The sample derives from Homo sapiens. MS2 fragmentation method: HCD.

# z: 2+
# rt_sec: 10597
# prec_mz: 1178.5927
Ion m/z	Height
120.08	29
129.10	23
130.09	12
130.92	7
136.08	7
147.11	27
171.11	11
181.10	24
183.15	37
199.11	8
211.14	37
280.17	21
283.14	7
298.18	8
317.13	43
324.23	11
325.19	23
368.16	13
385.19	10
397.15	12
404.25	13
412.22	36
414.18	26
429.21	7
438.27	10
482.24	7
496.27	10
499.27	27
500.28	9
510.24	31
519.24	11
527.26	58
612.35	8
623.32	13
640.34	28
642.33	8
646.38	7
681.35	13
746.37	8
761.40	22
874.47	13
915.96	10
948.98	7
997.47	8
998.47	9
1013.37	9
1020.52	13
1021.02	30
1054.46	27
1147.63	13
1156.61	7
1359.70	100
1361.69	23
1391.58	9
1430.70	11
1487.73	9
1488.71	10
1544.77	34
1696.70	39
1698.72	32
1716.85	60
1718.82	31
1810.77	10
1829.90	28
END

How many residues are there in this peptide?
The peptide has 24 residues.

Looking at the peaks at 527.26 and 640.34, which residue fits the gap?
The two peaks differ by 113.08; this matches leucine or isoleucine (L/I), residue mass 113.08.

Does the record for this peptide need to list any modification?
Reportable modification: yes; deamidation on N8.

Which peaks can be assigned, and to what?
| m/z | ion |
|---|---|
| 147.11 | y1 |
| 404.25 | y4 |
| 646.38 | y6 |
| 761.40 | y7 |
| 874.47 | y8 |
| 1147.63 | y11 |
| 1359.70 | y13 |
| 1487.73 | y15 |
| 1544.77 | y16 |
| 1716.85 | y18 |
| 1829.90 | y19 |
| 1020.52 | y21++ |
| 317.13 | b3 |
| 414.18 | b4 |
| 527.26 | b5 |
| 640.34 | b6 |
| 997.47 | b11 |
| 129.10 | y1-H2O |
| 130.09 | y1-NH3 |
| 397.15 | b4-NH3 |
| 510.24 | b5-NH3 |
| 623.32 | b6-NH3 |
| 499.27 | a5 |
| 612.35 | a6 |
| 171.11 | IG internal |
| 183.15 | PI-CO internal |
| 211.14 | PI internal |
| 283.14 | ANP internal |
| 324.23 | PII internal |
| 325.19 | NPI internal |
| 496.27 | PIIGN[+0.9840] internal |
| 998.47 | b11 M+1 |
| 1021.02 | y21++ M+1 |

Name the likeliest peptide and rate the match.
MANPIIGN[+0.9840]GGAPDTTALDELGLSK
Confidence: very strong, 99%

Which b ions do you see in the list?
b3, b4, b5, b6 and b11.

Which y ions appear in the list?
y1, y4, y6, y7, y8, y11, y13, y15, y16, y18, y19 and y21.